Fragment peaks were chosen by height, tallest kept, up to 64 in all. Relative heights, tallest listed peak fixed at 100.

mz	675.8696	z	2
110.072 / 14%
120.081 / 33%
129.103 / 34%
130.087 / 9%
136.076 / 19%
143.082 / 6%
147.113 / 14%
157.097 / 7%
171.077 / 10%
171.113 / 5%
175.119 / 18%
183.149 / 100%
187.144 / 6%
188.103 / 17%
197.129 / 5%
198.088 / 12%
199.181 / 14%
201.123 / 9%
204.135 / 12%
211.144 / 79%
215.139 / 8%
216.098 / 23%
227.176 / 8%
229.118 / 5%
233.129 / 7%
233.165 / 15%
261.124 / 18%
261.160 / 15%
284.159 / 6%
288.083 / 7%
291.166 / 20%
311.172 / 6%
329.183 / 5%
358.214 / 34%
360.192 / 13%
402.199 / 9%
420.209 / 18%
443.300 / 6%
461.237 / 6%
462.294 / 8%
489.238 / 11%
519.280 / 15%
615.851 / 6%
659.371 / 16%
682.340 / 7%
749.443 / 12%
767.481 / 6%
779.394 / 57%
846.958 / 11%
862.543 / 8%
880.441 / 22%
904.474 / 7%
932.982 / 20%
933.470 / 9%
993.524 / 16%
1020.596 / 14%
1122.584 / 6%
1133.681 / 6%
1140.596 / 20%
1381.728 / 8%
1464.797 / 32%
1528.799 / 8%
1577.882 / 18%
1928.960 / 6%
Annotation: 147.113 [y1+] | 204.135 [y2+] | 291.166 [y3+] | 420.209 [y4+] | 519.280 [y5+] | 682.340 [y6+] | 779.394 [y7+] | 880.441 [y8+] | 993.524 [y9+] | 1140.596 [y10+] | 211.144 [b2+] | 358.214 [b3+] | 129.103 [y1-H2O+] | 130.087 [y1-NH3+] | 402.199 [y4-H2O+] | 1122.584 [y10-H2O+] | 183.149 [a2+] | 187.144 [internal LT-CO] | 197.129 [internal LT-H2O] | 201.123 [internal VE-CO] | 215.139 [internal LT] | 229.118 [internal VE] | 233.129 [internal PY-CO] | 233.165 [internal LF-CO] | 261.124 [internal PY] | 261.160 [internal LF] | 360.192 [internal PYV] | 461.237 [internal TPYV] | 489.238 [internal PYVE] | 120.081 [imm. F] | 136.076 [imm. Y]
Best hit: PLFLTPYVESGK
ID confidence: 0.99
Mods: none
Chemical formula: C65H99N13O18
Calculated monoisotopic mass: 1349.7231 Da
Taxon: Spodoptera frugiperda
Residues whose order the peaks leave open: P1-L2

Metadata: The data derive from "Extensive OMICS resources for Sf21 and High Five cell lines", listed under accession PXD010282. Organisms in this study: Spodoptera frugiperda and Trichoplusia ni. Sample details: strain: Sf21; material: cells; extract: tryptic peptides, high pH reversed-phase prefractionated; method: MaxQuant Andromeda peak list, HCD FTMS. The protease used was trypsin. Note that fragments of known charge are reported as if singly charged.